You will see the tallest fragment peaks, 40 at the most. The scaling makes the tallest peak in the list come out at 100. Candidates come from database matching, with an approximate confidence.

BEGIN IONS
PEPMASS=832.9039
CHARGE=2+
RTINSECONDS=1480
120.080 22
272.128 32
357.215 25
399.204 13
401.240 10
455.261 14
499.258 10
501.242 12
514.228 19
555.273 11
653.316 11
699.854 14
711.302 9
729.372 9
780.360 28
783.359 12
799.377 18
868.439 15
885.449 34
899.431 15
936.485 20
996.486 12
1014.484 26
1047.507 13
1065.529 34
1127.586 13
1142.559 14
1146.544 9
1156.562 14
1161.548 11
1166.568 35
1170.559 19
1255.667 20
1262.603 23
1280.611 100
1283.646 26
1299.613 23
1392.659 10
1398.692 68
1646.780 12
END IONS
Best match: VGDINTERPGMLDFT
Estimated confidence: firm, 99%
Error: +3.4 ppm
Backbone bonds with an ion: 10 of 14
Protein match: Acyl-CoA-binding protein (DBI, P07108)
Species: Homo sapiens
Fragment ions: F immonium (120.080) | b3 (272.128) | b5 (499.258) | internal-NTER (501.242) | b13²⁺ (699.854) | b7 (729.372) | y7 (780.360) | y14²⁺ (783.359) | b8-NH3 (868.439) | b8 (885.449) | y8 (936.485) | y9-H2O (1047.507) | y9 (1065.529) | y10 (1166.568) | b11 (1170.559) | a12 (1255.667) | y11-H2O (1262.603) | y11 (1280.611) | b12 (1283.646) | b13 (1398.692)

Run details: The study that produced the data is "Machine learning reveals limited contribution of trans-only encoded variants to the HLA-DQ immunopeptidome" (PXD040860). The sample analysed here came from Homo sapiens. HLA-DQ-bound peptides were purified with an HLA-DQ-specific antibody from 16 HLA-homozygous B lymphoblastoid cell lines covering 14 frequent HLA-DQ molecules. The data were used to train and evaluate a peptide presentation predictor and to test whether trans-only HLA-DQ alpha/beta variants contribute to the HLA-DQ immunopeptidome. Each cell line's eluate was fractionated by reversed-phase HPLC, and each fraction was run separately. Recorded for this sample: run type: fraction series; strain: IHW09093; material: HLA-homozygous B lymphoblastoid cells; medium: RPMI with 15% fetal bovine serum and sodium pyruvate; extract: HLA-DQ-bound peptides (SPVL3 antibody affinity eluate); fraction: RP-HPLC fraction 22. Protease: none. Recorded on TripleTOF 5600.